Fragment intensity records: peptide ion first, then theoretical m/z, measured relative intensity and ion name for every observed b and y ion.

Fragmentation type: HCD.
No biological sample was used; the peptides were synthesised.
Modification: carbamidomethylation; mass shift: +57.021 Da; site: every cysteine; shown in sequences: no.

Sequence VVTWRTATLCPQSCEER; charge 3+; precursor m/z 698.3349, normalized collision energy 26
175.12 <2> <y1>
199.14 <15> <b2>
300.19 <2> <b3>
304.16 <3> <y2>
453.19 <58> <y7²⁺>
458.26 <3> <b8²⁺>
514.80 <4> <b9²⁺>
533.21 <20> <y8²⁺>
593.23 <5> <y4>
594.81 <5> <b10²⁺>
640.27 <1> <y10²⁺>
642.37 <2> <b5>
643.34 <4> <b11²⁺>
680.27 <17> <y5>
743.42 <1> <b6>
804.37 <3> <y13²⁺>
808.33 <5> <y6>
814.46 <5> <b7>
897.41 <5> <y14²⁺>
905.38 <100> <y7>
915.50 <11> <b8>
947.93 <67> <y15²⁺>
997.46 <6> <y16²⁺>
1028.59 <31> <b9>
1065.41 <12> <y8>
1178.49 <1> <y9>
1188.62 <25> <b10>
1279.54 <1> <y10>

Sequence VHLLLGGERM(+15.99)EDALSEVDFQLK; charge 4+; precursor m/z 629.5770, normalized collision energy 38
147.11 <21> <y1>
237.13 <100> <b2>
260.20 <20> <y2>
268.17 <3> <y4²⁺>
350.22 <84> <b3>
388.26 <14> <y3>
463.30 <31> <b4>
488.29 <2> <b9²⁺>
535.32 <34> <y4>
576.39 <18> <b5>
626.33 <5> <b11²⁺>
633.41 <4> <b6>
650.35 <59> <y5>
683.84 <36> <b12²⁺>
719.36 <43> <b13²⁺>
749.42 <43> <y6>
775.90 <6> <b14²⁺>
878.46 <14> <y7>
965.49 <29> <y8>

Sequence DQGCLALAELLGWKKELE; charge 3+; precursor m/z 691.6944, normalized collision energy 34
148.06 <15> <y1>
244.09 <100> <b2>
261.14 <13> <y2>
301.11 <27> <b3>
390.19 <2> <y3>
445.24 <8> <y7²⁺>
461.14 <7> <b4>
501.78 <6> <y8²⁺>
518.28 <19> <y4>
558.33 <9> <y9²⁺>
574.23 <2> <b5>
622.85 <6> <y10²⁺>
645.27 <3> <b6>
646.38 <18> <y5>
658.37 <24> <y11²⁺>
714.91 <30> <y12²⁺>
750.43 <58> <y13²⁺>
758.35 <1> <b7>
806.97 <30> <y14²⁺>
832.46 <8> <y6>
886.98 <12> <y15²⁺>
889.48 <34> <y7>
915.50 <65> <y16²⁺>
958.43 <1> <b9>
1002.56 <17> <y8>
1115.65 <8> <y9>
1244.69 <6> <y10>
1315.73 <8> <y11>
1428.81 <2> <y12>

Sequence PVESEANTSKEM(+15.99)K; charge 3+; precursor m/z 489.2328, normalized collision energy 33
147.11 <25> <y1>
197.13 <90> <b2>
294.15 <39> <y2>
326.17 <37> <b3>
370.19 <14> <y6²⁺>
413.20 <20> <b4>
423.19 <24> <y3>
462.73 <22> <y8²⁺>
527.25 <20> <y9²⁺>
542.25 <37> <b5>
551.29 <24> <y4>
570.76 <55> <y10²⁺>
586.78 <13> <b11²⁺>
613.28 <26> <b6>
635.28 <100> <y11²⁺>
638.32 <50> <y5>
684.82 <37> <y12²⁺>
739.37 <43> <y6>
853.41 <30> <y7>
924.45 <23> <y8>
1053.49 <9> <y9>
1140.52 <16> <y10>

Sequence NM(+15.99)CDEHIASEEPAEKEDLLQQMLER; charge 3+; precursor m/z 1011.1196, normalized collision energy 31
175.12 <99> <y1>
262.09 <41> <b2>
304.16 <17> <y2>
417.25 <14> <y3>
548.29 <27> <y4>
666.19 <12> <b5>
666.75 <13> <b11²⁺>
676.34 <57> <y5>
701.87 <31> <y11²⁺>
803.24 <54> <b6>
804.40 <100> <y6>
850.44 <78> <y14²⁺>
916.33 <45> <b7>
917.49 <68> <y7>
987.37 <17> <b8>
1023.00 <17> <y17²⁺>
1030.57 <62> <y8>
1058.52 <45> <y18²⁺>
1115.06 <16> <y19²⁺>
1145.60 <69> <y9>
1274.64 <98> <y10>
1332.48 <47> <b11>
1402.74 <36> <y11>
1531.78 <14> <y12>
1699.87 <12> <y14>

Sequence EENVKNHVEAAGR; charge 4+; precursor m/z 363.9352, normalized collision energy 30
152.09 <3> <y3²⁺>
175.12 <36> <y1>
232.14 <100> <y2>
303.18 <75> <y3>
370.20 <11> <y7²⁺>
374.21 <69> <y4>
426.20 <13> <b7²⁺>
427.22 <6> <y8²⁺>
491.26 <12> <y9²⁺>
503.26 <80> <y5>
602.33 <19> <y6>
739.38 <5> <y7>
853.43 <3> <y8>

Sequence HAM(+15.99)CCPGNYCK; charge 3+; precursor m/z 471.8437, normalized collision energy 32
147.11 <11> <y1>
178.57 <11> <b3²⁺>
209.10 <17> <b2>
258.59 <24> <b4²⁺>
307.14 <38> <y2>
356.14 <29> <b3>
369.67 <21> <y6²⁺>
470.21 <14> <y3>
516.17 <22> <b4>
584.25 <16> <y4>
641.27 <33> <y5>
676.20 <26> <b5>
738.32 <100> <y6>

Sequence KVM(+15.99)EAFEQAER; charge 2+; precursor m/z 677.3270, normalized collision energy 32
175.12 <29> <y1>
228.17 <21> <b2>
304.16 <7> <y2>
375.20 <20> <y3>
375.21 <20> <b3>
426.20 <1> <b7²⁺>
503.26 <30> <y4>
504.25 <9> <b4>
563.75 <13> <y9²⁺>
575.29 <8> <b5>
613.28 <9> <y10²⁺>
632.30 <37> <y5>
722.35 <5> <b6>
779.37 <81> <y6>
850.41 <87> <y7>
851.40 <16> <b7>
979.45 <100> <y8>
979.46 <100> <b8>
1050.49 <4> <b9>
1126.48 <94> <y9>
1179.54 <6> <b10>
1225.55 <47> <y10>

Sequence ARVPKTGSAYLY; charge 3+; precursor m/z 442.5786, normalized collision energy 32
182.08 <100> <y1>
228.15 <14> <b2>
295.17 <7> <y2>
327.21 <22> <b6²⁺>
327.21 <22> <b3>
355.72 <4> <b7²⁺>
399.24 <5> <b8²⁺>
424.27 <6> <b4>
434.75 <16> <b9²⁺>
516.29 <8> <b10²⁺>
552.36 <19> <b5>
572.83 <2> <b11²⁺>
653.41 <4> <b6>
710.43 <7> <b7>
797.46 <4> <b8>
868.50 <9> <b9>
1031.56 <4> <b10>

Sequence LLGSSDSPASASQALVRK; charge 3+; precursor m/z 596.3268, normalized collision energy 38
147.11 <7> <y1>
227.18 <44> <b2>
284.20 <9> <b3>
293.71 <1> <y5²⁺>
303.21 <22> <y2>
371.23 <2> <b4>
401.25 <3> <y7²⁺>
402.28 <18> <y3>
436.77 <2> <y8²⁺>
480.29 <9> <y9²⁺>
515.37 <23> <y4>
515.80 <6> <y10²⁺>
564.33 <66> <y11²⁺>
573.29 <1> <b6>
586.40 <35> <y5>
607.85 <30> <y12²⁺>
660.32 <2> <b7>
665.36 <5> <y13²⁺>
708.88 <6> <y14²⁺>
714.46 <24> <y6>
752.39 <4> <y15²⁺>
780.90 <21> <y16²⁺>
801.49 <64> <y7>
828.41 <2> <b9>
837.44 <3> <y17²⁺>
872.53 <45> <y8>
959.56 <69> <y9>
1030.60 <38> <y10>
1127.65 <100> <y11>
1214.69 <17> <y12>
1329.71 <5> <y13>
1416.74 <2> <y14>

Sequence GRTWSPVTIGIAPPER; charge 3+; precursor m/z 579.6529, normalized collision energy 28
175.12 <14> <y1>
249.64 <16> <y4²⁺>
285.16 <10> <y5²⁺>
343.17 <13> <b6²⁺>
392.71 <6> <b7²⁺>
401.21 <11> <y3>
426.75 <6> <y8²⁺>
443.23 <25> <b8²⁺>
498.27 <100> <y4>
528.29 <31> <b10²⁺>
569.30 <48> <y5>
584.83 <10> <b11²⁺>
588.29 <12> <b5>
682.39 <25> <y6>
739.41 <72> <y7>
762.41 <8> <y14²⁺>
784.41 <31> <b7>
885.46 <31> <b8>
953.54 <6> <y9>
1055.56 <29> <b10>

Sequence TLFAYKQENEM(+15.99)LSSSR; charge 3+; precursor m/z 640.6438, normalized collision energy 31
175.12 <7> <y1>
215.14 <76> <b2>
262.15 <5> <y2>
348.67 <2> <y6²⁺>
349.18 <17> <y3>
362.21 <14> <b3>
433.24 <4> <b4>
436.22 <48> <y4>
491.26 <3> <b8²⁺>
548.28 <5> <b9²⁺>
549.30 <41> <y5>
596.31 <1> <b5>
598.76 <1> <y10²⁺>
612.80 <3> <b10²⁺>
662.81 <40> <y11²⁺>
696.33 <20> <y6>
744.34 <42> <y12²⁺>
779.86 <45> <y13²⁺>
825.38 <10> <y7>
852.46 <1> <b7>
853.40 <100> <y14²⁺>
939.42 <18> <y8>
981.50 <3> <b8>
1068.46 <21> <y9>
1095.55 <2> <b9>
1196.52 <32> <y10>
1324.62 <5> <y11>

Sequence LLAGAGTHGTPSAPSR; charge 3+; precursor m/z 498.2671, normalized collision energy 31
175.12 <4> <y1>
227.18 <22> <b2>
298.21 <1> <b3>
307.67 <2> <y6²⁺>
359.20 <5> <y3>
430.24 <2> <y4>
455.23 <12> <y9²⁺>
505.75 <2> <y10²⁺>
517.27 <2> <y5>
534.27 <6> <y11²⁺>
569.78 <4> <y12²⁺>
598.29 <25> <y13²⁺>
614.33 <18> <y6>
633.81 <100> <y14²⁺>
690.35 <16> <y15²⁺>
715.37 <3> <y7>
772.39 <13> <y8>
909.45 <5> <y9>